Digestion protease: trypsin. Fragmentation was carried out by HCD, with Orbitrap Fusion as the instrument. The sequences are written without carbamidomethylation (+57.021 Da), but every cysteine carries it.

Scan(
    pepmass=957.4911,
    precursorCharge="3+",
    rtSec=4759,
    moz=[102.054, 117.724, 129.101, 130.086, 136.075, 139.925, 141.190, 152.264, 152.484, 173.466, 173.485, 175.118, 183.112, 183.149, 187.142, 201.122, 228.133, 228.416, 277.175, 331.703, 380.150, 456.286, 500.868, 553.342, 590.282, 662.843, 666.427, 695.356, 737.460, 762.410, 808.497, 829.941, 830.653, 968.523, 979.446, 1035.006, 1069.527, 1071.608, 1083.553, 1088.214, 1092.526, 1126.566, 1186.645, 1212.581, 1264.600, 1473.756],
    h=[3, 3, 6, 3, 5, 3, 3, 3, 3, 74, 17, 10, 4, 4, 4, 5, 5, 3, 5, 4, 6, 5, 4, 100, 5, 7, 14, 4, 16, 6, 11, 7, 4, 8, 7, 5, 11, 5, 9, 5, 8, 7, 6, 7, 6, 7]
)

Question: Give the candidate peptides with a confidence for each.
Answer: VTLEYRPVIDSSLNAEDCAAIPPAIR [90%]

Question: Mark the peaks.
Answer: imm. E at 102.054, imm. Y at 136.075, y1 at 175.118, b2-H2O at 183.112, b2 at 201.122, internal-LN at 228.133, y5++ at 277.175, y4 at 456.286, y5 at 553.342, y6 at 666.427, y7 at 737.460, b6 at 762.410, y8 at 808.497, b15++ at 829.941, y9 at 968.523, b9 at 1071.608, y10 at 1083.553, b10 at 1186.645, y11 at 1212.581

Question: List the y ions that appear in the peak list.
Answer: y1, y4, y5, y6, y7, y8, y9, y10 and y11.

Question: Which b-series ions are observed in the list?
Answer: b2, b6, b9, b10 and b15.